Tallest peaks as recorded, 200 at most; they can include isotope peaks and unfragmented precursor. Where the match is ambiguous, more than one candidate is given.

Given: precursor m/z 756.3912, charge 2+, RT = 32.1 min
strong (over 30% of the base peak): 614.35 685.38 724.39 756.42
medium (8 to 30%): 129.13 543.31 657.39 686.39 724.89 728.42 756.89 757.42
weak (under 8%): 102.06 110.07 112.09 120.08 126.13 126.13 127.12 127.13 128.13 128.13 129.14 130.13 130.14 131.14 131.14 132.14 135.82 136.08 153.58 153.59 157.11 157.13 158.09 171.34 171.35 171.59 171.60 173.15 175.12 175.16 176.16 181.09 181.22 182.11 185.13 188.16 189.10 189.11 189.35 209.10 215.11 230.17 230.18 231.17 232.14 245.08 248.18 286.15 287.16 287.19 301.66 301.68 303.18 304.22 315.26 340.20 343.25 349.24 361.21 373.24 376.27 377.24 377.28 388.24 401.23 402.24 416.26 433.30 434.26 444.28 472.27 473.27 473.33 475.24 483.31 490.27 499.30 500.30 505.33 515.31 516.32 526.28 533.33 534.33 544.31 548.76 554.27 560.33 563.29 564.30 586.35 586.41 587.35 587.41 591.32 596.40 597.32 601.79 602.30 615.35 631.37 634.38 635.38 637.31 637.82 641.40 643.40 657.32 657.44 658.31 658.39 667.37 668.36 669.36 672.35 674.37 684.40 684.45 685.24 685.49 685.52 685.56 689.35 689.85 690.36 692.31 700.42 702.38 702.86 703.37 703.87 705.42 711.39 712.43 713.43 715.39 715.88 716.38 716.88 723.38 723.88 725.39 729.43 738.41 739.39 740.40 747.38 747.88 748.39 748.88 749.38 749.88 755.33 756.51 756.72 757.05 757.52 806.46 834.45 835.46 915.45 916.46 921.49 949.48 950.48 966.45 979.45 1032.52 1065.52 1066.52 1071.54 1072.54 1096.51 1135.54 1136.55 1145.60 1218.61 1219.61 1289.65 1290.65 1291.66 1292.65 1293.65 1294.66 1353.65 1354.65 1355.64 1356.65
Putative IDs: {"[TMT6plex]-FGVTAEDM[Oxidation]LAGR": "good, 90%"}
Formula: C62[13C]4H107N16[15N]O21S
Calculated mass: 1510.7653 Da
Precursor mass error: +1.7 ppm
Bonds covered: 11 of 11
Order not shown by the fragments: none
Interpreted peaks: 724.39 is parent-CH4SO^2+, 724.89 is parent-CH4SO^2+ M+1, 129.13 is tag reporter, 725.39 is parent-CH4SO^2+ M+2, 230.17 is intact tag, 131.14 is tag reporter, 130.14 is tag reporter, 126.13 is tag reporter, 130.13 is tag reporter, 128.13 is tag reporter, 515.31 is b3-H2O, 127.12 is tag reporter, 499.30 is y5-CH4SO, 949.48 is b7, 377.24 is b1, 175.12 is y1, 563.29 is y5, 533.33 is b3, 349.24 is a1, 950.48 is b7 M+1, 747.38 is parent-H2O^2+, 434.26 is b2, 1071.54 is y11-CH4SO, 915.45 is y9-CH4SO, 231.17 is intact tag M+1, 634.38 is b4, 834.45 is b6, 505.33 is a3, 705.42 is b5, 747.88 is parent-H2O^2+ M+1, 286.15 is y3-NH3, 500.30 is y5-CH4SO M+1, 534.33 is b3 M+1, 215.11 is y2-NH3, 158.09 is y1-NH3, 127.13 is tag reporter, 129.14 is tag reporter, 128.13 is tag reporter, 748.39 is parent-H2O^2+ M+2, 516.32 is b3-H2O M+1, 1032.52 is b8-CH4SO, 303.18 is y3, 232.14 is y2, 979.45 is y9, 564.30 is y5 M+1, 835.46 is b6 M+1, 1135.54 is y11, 916.46 is y9-CH4SO M+1, 1096.51 is b8, 132.14 is tag reporter M+1, 120.08 is Imm-F, 921.49 is a7, 1072.54 is y11-CH4SO M+1, 1145.60 is b9-CH4SO, 416.26 is y4, 157.11 is y1-H2O, 112.09 is Imm-R-NH3, 806.46 is a6, 1136.55 is y11 M+1, 131.14 is tag reporter, 635.38 is b4 M+1, 126.13 is tag reporter, 102.06 is Imm-E

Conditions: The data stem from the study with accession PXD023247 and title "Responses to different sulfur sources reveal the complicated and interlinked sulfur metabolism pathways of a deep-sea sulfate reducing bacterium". The biological material was derived from Oceanidesulfovibrio marinus. The sample: run type: fraction series; strain: CS1; material: cells. Proteins were proteolysed with trypsin. Instrument = Q Exactive Plus; fragmentation = HCD.